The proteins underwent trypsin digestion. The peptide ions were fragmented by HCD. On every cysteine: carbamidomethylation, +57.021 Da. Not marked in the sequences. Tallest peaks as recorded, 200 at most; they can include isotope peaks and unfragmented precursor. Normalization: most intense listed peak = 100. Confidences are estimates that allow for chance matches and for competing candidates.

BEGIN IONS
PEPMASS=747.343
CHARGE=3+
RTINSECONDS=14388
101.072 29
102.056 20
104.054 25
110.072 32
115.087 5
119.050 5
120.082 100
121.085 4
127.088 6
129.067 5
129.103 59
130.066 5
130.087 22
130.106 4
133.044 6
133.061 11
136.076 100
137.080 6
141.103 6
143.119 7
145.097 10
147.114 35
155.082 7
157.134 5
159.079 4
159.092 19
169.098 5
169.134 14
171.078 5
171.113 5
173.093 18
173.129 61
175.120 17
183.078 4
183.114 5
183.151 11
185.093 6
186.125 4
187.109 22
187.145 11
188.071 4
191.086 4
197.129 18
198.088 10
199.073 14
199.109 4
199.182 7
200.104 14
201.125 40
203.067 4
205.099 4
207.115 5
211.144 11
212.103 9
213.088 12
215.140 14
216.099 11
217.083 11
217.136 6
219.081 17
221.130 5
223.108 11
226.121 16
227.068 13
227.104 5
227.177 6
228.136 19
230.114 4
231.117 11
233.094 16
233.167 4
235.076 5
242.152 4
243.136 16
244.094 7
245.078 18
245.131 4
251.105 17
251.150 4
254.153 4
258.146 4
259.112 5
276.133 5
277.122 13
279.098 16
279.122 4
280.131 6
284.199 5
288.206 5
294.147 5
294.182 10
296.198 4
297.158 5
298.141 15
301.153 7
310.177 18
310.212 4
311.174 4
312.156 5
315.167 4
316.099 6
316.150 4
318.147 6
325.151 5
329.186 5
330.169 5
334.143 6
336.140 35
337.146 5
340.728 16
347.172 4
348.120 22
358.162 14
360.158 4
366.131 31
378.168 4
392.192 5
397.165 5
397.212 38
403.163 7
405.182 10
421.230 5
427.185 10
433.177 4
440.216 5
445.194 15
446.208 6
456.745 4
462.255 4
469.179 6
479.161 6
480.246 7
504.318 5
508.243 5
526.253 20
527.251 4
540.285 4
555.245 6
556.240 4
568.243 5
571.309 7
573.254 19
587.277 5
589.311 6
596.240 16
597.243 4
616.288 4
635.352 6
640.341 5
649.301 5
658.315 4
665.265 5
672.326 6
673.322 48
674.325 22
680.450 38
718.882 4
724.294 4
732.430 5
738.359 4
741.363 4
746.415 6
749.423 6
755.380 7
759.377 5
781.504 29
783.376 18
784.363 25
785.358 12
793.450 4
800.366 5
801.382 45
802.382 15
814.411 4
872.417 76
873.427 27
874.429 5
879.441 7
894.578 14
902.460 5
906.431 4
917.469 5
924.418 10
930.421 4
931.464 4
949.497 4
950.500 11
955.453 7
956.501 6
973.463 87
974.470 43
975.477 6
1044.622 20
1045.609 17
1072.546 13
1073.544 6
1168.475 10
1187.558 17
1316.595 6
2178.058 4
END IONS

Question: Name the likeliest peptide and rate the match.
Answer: YDSMVQSLEDVTAQFESYK, 99%

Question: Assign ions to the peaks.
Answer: 136.076 = imm Y, 120.082 = imm F, 973.463 = y8, 872.417 = y7, 173.129 = internal SL-CO, 129.103 = y1-H2O, 673.322 = y5, 801.382 = y6, 974.470 = y8 M+1, 201.125 = internal SL, 397.212 = y3, 147.114 = y1, 366.131 = b3, 101.072 = imm Q, 873.427 = y7 M+1, 784.363 = y6-NH3, 104.054 = imm M, 674.325 = y5 M+1, 348.120 = b3-H2O, 130.087 = y1-NH3, 526.253 = y4, 102.056 = imm E, 228.136 = internal VQ, 783.376 = y6-H2O, 245.078 = internal ED, 310.177 = y2, 173.093 = internal TA, 219.081 = internal SM, 1187.558 = y10, 251.105 = a2, 596.240 = b5, 279.098 = b2, 243.136 = internal LE, 298.141 = internal DVT-H2O, 445.194 = internal SLED, 802.382 = y6 M+1, 199.073 = internal ES-H2O, 200.104 = internal AQ, 358.162 = internal LED, 215.140 = internal LE-CO, 277.122 = internal FE, 1072.546 = y9, 227.068 = internal ED-H2O, 231.117 = internal MV, 216.099 = internal QS, 217.083 = internal ES, 1168.475 = b10, 924.418 = b8, 405.182 = internal QFE, 198.088 = internal QS-H2O, 145.097 = internal TA-CO, 301.153 = internal TAQ, 955.453 = y8-H2O, 155.082 = internal TA-H2O, 975.477 = y8 M+2, 1316.595 = y11, 137.080 = imm Y M+1, 318.147 = internal SMV, 1073.544 = y9 M+1, 446.208 = internal SMVQ, 479.161 = b4-H2O, 329.186 = internal QSL, 874.429 = y7 M+2, 312.156 = internal SLE-H2O, 183.114 = internal SL-H2O, 276.133 = internal QF, 508.243 = y4-H2O, 568.243 = a5, 392.192 = y6-H2O(2+), 330.169 = internal SLE, 297.158 = internal VQS-H2O, 311.174 = internal QSL-H2O, 724.294 = b6, 203.067 = internal DS, 597.243 = b5 M+1, 315.167 = internal VQS, 130.106 = y1-H2O M+1, 191.086 = internal SM-CO, 316.150 = internal DVT, 347.172 = internal AQF, 121.085 = imm F M+1, 433.177 = internal DSMV, 199.109 = y3(2+)

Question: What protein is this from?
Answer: Hyaluronan mediated motility receptor (HMMR, O75330), residues 445 to 463.